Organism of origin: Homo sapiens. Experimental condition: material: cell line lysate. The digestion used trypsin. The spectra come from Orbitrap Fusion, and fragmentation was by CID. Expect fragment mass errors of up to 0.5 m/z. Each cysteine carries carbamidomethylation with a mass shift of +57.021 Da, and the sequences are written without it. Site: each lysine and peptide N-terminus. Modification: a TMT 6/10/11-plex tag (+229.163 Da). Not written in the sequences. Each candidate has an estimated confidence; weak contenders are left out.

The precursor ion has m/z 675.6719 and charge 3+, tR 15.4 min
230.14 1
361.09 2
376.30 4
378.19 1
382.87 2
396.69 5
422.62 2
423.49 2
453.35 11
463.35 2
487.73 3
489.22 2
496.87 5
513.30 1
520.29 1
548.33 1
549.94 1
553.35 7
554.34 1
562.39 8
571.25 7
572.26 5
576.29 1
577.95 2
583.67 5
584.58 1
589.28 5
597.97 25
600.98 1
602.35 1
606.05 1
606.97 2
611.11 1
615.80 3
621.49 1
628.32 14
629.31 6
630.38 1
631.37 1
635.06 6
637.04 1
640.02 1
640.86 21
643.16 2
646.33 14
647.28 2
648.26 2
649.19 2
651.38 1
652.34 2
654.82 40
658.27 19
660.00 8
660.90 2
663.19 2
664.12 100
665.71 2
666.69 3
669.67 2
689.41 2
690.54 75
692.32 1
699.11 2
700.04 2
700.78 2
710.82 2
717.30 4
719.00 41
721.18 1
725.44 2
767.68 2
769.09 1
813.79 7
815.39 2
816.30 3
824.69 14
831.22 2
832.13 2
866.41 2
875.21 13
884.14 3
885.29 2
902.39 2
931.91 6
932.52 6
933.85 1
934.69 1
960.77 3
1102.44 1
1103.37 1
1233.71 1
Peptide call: HTGPGILSMANAGPNTNGS
How sure: almost certain
Chemical formula: C81[13C]4H138N25[15N]O29S
Calculated mass: 2023.9948 Da
Precursor mass error: -0.5 ppm
Explained intensity: 52%
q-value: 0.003
Taxon: Homo sapiens
Matched peaks:
361.09: y4-NH3
396.69: b6 2+
453.35: b7 2+
496.87: b8 2+
553.35: b9-H2O 2+
562.39: b9 2+
571.25: y6-H2O
589.28: y6
597.97: b10 2+
628.32: y7-H2O
646.33: y7
647.28: y7 isotope
654.82: b11 2+
690.54: b12 2+
717.30: y8
719.00: b13 2+
824.69: b15 2+
831.22: y9
875.21: b16 2+
902.39: y10
931.91: b17 2+
960.77: b18 2+